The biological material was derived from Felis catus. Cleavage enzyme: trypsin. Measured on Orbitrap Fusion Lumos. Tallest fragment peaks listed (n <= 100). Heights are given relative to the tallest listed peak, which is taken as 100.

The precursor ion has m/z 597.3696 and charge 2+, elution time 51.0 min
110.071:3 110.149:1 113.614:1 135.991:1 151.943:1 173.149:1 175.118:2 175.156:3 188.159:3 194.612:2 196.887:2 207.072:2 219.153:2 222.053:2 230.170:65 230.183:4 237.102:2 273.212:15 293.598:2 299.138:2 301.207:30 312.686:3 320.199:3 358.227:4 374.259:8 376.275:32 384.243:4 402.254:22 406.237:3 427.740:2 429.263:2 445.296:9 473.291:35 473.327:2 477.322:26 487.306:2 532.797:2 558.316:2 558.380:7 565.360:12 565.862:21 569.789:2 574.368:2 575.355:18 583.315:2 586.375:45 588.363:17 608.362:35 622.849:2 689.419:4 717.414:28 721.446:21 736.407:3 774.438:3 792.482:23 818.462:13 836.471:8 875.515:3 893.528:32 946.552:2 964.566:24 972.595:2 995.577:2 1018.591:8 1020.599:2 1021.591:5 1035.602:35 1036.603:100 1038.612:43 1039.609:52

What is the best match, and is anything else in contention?
[TMT6plex]-ATALMTK[TMT6plex]
Reliability: confident, 99%

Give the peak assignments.
  230.170 intact tag
  273.212 a(1)
  301.207 b(1)
  374.259 a(2)
  376.275 y(1)
  384.243 b(2)-18
  402.254 b(2)
  445.296 a(3)
  473.291 b(3)
  477.322 y(2)
  558.380 a(4)
  586.375 b(4)
  588.363 precursor-18^2
  608.362 y(3)
  689.419 a(5)
  717.414 b(5)
  721.446 y(4)
  792.482 y(5)
  818.462 b(6)
  875.515 y(6)-18
  893.528 y(6)

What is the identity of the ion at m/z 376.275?
m/z 376.275 is labelled y(1), which refers to the last residue (K), charge 1+.

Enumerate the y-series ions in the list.
y1, y2, y3, y4, y5 and y6.